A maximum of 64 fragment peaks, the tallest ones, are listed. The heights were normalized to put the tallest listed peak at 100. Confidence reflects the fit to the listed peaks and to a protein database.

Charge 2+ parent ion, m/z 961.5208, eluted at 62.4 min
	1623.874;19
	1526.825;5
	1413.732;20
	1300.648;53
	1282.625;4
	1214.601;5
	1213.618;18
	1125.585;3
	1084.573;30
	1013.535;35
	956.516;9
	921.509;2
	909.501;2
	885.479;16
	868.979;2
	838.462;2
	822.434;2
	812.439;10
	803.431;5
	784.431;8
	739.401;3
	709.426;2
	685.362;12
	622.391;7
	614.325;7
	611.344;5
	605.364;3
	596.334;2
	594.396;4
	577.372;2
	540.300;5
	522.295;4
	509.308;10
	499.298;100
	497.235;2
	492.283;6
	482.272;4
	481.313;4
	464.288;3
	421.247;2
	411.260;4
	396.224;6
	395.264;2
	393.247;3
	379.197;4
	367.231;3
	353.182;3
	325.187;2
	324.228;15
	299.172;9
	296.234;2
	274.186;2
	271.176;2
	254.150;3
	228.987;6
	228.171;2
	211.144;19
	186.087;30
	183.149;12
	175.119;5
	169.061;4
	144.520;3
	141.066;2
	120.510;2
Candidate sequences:
- ANLPLLSEAGATVADPQVR | confident
Mods: none
Formula: C83H140N24O28
Monoisotopic mass: 1921.0269 Da
Matched intensity: 89%
Cleavages seen: 16 of 18
Annotation:
499.298	y4
1300.648	y13
1013.535	y10
1084.573	y11
186.087	b2
1413.732	y14
1623.874	y16
211.144	LP internal
1213.618	y12
885.479	y8
324.228	LPL internal
183.149	LP-CO internal
685.362	y6
812.439	y16++
509.308	b5
299.172	b3
956.516	y9
784.431	y7
622.391	b6
614.325	y5
492.283	b5-NH3
396.224	b4
175.119	y1
1526.825	y15
803.431	y16-H2O++
540.300	PLLSE internal
594.396	a6
481.313	a5
169.061	b2-NH3
411.260	PLLS internal
482.272	y4-NH3
379.197	b4-NH3
605.364	b6-NH3
838.462	b8
709.426	b7
868.979	y17++
274.186	y2
909.501	b9
271.176	a3
325.187	NLP internal

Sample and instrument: Experimental condition: organism: Metallosphaera javensis; material: whole cells; treatment: none (host monoculture). Peptides were generated by digestion with trypsin. Mass spectrometer: Orbitrap Exploris 480. Fragmentation method: HCD.